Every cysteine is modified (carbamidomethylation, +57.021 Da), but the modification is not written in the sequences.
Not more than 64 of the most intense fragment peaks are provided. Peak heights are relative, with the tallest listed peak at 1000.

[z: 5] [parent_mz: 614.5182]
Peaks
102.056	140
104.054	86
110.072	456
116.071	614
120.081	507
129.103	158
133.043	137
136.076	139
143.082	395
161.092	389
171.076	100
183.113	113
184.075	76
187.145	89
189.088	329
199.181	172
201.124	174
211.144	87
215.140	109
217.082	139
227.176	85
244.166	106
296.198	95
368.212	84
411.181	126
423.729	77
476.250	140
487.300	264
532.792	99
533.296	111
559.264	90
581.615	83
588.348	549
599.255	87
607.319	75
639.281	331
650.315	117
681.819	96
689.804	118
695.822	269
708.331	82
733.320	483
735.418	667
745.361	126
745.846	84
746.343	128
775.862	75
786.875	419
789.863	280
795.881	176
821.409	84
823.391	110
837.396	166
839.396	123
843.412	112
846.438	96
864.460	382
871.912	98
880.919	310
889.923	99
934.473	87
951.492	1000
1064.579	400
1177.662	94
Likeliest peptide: STCLHMAAGNGHLDIVTLILSEFTSRPK (confidence 99%)
Modified residues: only the fixed ones
Formula: C133H218N38O41S2
Monoisotopic mass: 3067.5583 Da
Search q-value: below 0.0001
Source protein: Uncharacterized protein (NCU01121, Q1K766)
Protein positions: 111-138
Neutral mass: 3067.555 Da
Residues whose order the peaks leave open: S1-T2, C3-D14, S25-R26, P27-K28
Fragment ions: {"244.166": "y2", "487.300": "y4", "588.348": "y5", "735.418": "y6", "368.212": "y6++", "864.460": "y7", "951.492": "y8", "476.250": "y8++", "1064.579": "y9", "532.792": "y9++", "1177.662": "y10", "189.088": "b2", "733.320": "b14++", "789.863": "b15++", "839.396": "b16++", "889.923": "b17++", "129.103": "y1-H2O", "423.729": "y7-H2O++", "934.473": "y8-NH3", "171.076": "b2-H2O", "880.919": "b17-H2O++", "161.092": "a2", "143.082": "internal AA", "183.113": "internal VT-H2O", "187.145": "internal TL-CO", "199.181": "internal LI-CO", "201.124": "internal VT", "215.140": "internal TL", "217.082": "internal SE", "227.176": "internal LI", "411.181": "internal CLH", "102.056": "E immonium", "104.054": "M immonium", "110.072": "H immonium", "120.081": "F immonium", "133.043": "C(cam) immonium", "533.296": "y9++ M+1"}

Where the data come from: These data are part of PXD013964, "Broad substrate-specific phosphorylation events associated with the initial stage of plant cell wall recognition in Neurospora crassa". The sample under study is from Neurospora crassa. Digestion: trypsin. Note that the instrument was Q Exactive.